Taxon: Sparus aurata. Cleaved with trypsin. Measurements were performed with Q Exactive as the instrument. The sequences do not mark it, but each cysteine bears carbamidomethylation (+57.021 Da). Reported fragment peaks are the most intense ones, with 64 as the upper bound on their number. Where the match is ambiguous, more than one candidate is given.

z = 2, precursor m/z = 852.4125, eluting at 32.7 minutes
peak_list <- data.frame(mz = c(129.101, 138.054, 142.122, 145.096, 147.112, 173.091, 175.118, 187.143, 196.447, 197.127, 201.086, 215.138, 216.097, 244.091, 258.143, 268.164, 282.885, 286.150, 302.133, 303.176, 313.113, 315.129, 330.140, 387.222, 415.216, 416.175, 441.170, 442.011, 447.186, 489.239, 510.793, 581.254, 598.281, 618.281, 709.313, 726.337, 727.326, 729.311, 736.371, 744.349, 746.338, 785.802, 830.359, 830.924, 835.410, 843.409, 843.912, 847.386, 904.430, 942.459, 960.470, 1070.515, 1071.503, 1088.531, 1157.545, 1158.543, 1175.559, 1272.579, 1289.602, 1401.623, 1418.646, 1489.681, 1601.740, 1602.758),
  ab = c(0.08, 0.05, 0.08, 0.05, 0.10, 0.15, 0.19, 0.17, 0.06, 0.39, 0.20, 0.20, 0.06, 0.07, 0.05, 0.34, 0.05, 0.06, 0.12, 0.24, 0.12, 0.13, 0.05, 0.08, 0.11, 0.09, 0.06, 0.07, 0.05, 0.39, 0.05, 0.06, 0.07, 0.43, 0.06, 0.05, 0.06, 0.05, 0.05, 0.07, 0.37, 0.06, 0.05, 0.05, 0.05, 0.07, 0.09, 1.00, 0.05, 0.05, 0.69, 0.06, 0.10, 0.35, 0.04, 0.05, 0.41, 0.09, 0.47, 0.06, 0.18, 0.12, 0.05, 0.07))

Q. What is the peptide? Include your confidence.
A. LTAENSQLTQEGEQR
Posterior probability: 99%

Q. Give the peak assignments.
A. int(TA-CO) = 145.096 | int(TA) = 173.091 | y_1 = 175.118 | a_2 = 187.143 | b_2-H2O = 197.127 | int(AE) = 201.086 | b_2 = 215.138 | int(SQ) = 216.097 | int(EN) = 244.091 | b_3-H2O = 268.164 | y_2-NH3 = 286.150 | int(TAE) = 302.133 | y_2 = 303.176 | int(AEN) = 315.129 | int(NSQ) = 330.140 | a_4 = 387.222 | b_4 = 415.216 | int(TAEN) = 416.175 | y_4 = 489.239 | b_6-H2O = 598.281 | y_5 = 618.281 | b_7-H2O = 726.337 | b_7-NH3 = 727.326 | y_6-NH3 = 729.311 | b_7 = 744.349 | y_6 = 746.338 | y_7-NH3 = 830.359 | precursor-H2O++ = 843.409 | precursor-H2O++ 13C = 843.912 | y_7 = 847.386 | y_8-H2O = 942.459 | y_8 = 960.470 | y_9-H2O = 1070.515 | y_9-NH3 = 1071.503 | y_9 = 1088.531 | y_10-H2O = 1157.545 | y_10-NH3 = 1158.543 | y_10 = 1175.559 | y_11-NH3 = 1272.579 | y_11 = 1289.602 | y_12 = 1418.646 | y_13 = 1489.681

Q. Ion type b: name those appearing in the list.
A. b2, b4 and b7.

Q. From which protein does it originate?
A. Si:ch211-220f16.2 (A0A671XRT6), residues 1199 to 1213.